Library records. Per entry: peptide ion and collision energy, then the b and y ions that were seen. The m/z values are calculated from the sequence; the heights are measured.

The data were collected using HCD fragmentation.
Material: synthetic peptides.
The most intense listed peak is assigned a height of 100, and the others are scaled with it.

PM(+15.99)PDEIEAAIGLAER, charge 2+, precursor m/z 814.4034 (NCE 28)
175.12	11	y1
245.10	100	b2
375.20	3	y3
457.18	5	b4
545.30	11	y5
586.22	6	b5
658.39	6	y6
692.36	21	y13^2
699.30	5	b6
729.43	8	y7
765.88	11	y14^2
800.46	10	y8
929.51	19	y9
970.42	3	b9
1042.59	10	y10
1171.63	7	y11
1383.71	85	y13

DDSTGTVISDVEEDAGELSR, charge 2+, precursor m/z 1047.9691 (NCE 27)
175.12	14	y1
262.15	15	y2
375.24	10	y3
561.30	13	y5
577.21	16	b6
632.34	32	y6
676.28	23	b7
747.36	11	y7
789.36	11	b8
876.39	22	b9
876.41	22	y8
1005.45	35	y9
1104.52	20	y10
1219.53	26	b12
1219.54	26	y11
1306.58	100	y12
1419.66	78	y13
1518.73	20	y14

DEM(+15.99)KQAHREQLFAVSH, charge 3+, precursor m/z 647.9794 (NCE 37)
156.08	100	y1
243.11	24	y2
245.08	9	b2
342.18	3	y3
560.28	2	y5
635.29	4	b10^2
647.84	8	y11^2
673.37	2	y6
691.83	4	b11^2
711.87	3	y12^2
775.91	4	y13^2
800.88	4	b13^2

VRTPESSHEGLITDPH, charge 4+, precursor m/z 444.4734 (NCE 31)
156.08	29	y1
179.12	1	b3^2
227.64	1	b4^2
253.13	86	y2
256.18	3	b2
291.65	1	y5^2
292.16	1	b5^2
335.68	1	b6^2
341.83	1	b9^3
357.22	7	b3
360.84	1	b10^3
368.16	5	y3
447.73	11	b8^2
469.20	25	y4
509.75	1	y9^2
512.25	22	b9^2
540.76	100	b10^2
582.29	3	y5
596.78	1	y11^2
597.30	35	b11^2
653.84	1	b12^2
670.35	1	b6
695.37	1	y6
752.39	1	y7
757.38	4	b7
881.44	1	y8
894.44	2	b8
1080.51	1	b10

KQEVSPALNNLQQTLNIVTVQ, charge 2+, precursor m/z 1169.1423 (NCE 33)
147.08	100	y1
246.14	35	y2
257.16	13	b2
347.19	7	y3
386.20	20	b3
485.27	32	b4
541.29	19	b10^2
572.30	52	b5
597.83	9	b11^2
669.36	4	b6
725.89	5	b13^2
740.39	19	b7
776.41	15	b14^2
853.48	32	b8
946.52	9	b17^2
967.52	12	b9
1081.56	14	b10

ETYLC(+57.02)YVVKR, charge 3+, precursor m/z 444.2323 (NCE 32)
175.12	27	y1
201.64	1	y3^2
231.10	3	b2
251.18	3	y4^2
303.21	16	y2
332.71	12	y5^2
402.28	48	y3
412.73	100	y6^2
469.27	65	y7^2
501.35	66	y4
550.80	17	y8^2
601.32	1	y9^2
664.41	79	y5
824.44	68	y6
937.53	11	y7

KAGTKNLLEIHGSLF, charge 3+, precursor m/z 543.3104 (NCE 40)
166.09	100	y1
200.14	22	b2
279.17	15	y2
357.22	14	b7^2
358.21	9	b4
478.28	4	b9^2
486.30	25	b5
534.82	7	b10^2
560.28	26	y5
600.35	6	b6
603.35	12	b11^2
631.86	10	b12^2
673.37	8	y6
675.38	12	b13^2
713.43	5	b7
750.41	9	y14^2
802.41	9	y7
826.51	4	b8
915.49	7	y8
955.56	17	b9
1028.58	3	y9
1068.64	17	b10

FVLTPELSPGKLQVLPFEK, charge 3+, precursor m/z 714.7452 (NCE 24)
147.11	1	y1
247.14	1	b2
360.23	1	b3
461.28	10	b4
520.28	5	y4
628.37	3	y11^2
633.36	1	y5
671.89	4	y12^2
705.90	1	b13^2
728.43	3	y13^2
732.43	1	y6
792.95	2	y14^2
800.46	1	b7
841.48	100	y15^2
860.49	1	y7
860.51	1	b16^2
887.49	1	b8
948.55	8	y17^2
973.57	1	y8
1255.74	2	y11
1342.77	1	y12